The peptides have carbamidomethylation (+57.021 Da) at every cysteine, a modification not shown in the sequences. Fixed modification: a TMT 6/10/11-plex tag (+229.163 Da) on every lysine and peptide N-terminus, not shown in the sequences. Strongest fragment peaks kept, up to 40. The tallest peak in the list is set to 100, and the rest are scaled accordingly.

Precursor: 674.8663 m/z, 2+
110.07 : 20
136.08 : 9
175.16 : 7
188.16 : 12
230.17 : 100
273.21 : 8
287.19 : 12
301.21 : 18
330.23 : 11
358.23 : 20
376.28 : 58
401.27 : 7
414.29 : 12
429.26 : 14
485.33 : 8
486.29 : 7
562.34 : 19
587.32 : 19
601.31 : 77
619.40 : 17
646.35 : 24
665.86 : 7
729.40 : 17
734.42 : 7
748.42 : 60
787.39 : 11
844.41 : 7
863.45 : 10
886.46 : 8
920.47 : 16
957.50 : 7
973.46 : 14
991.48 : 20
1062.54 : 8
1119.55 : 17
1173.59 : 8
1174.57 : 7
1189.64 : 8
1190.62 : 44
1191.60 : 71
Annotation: 376.28 y1 +K; 562.34 y3 +GE; 748.42 y4 +W; 920.47 y6 +GD; 1062.54 y8 +AA; 287.19 b1 +G; 358.23 b2 +A; 429.26 b3 +A; 486.29 b4 +G; 601.31 b5 +D; 787.39 b6 +W; 844.41 b7 +G; 973.46 b8 +E; 330.23 a2; 401.27 a3; 665.86 p-H2O++; 230.17 intact tag
Best hit: GAAGDWGEK - 99%
Modifications: only the fixed ones | Chemical formula: C54[13C]8H95N13[15N]2O18 | Monoisotopic mass: 1347.7189 Da | Precursor error: -0.6 ppm | Bonds covered: 8 of 8 | Protein: Nucleolar and coiled-body phosphoprotein 1 (NOLC1, A0A8V0Z6M3) | Organism: Gallus gallus | Precursor neutral mass: 1347.718 Da | Residues the ladder does not order: none

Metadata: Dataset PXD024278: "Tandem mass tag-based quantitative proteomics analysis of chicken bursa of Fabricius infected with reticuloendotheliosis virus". The biological material was derived from Gallus gallus. Sample details: strain: specific-pathogen-free chicken; material: bursa of Fabricius; fraction: 5. Protease used: trypsin. Instrument = Q Exactive Plus; fragmentation = HCD.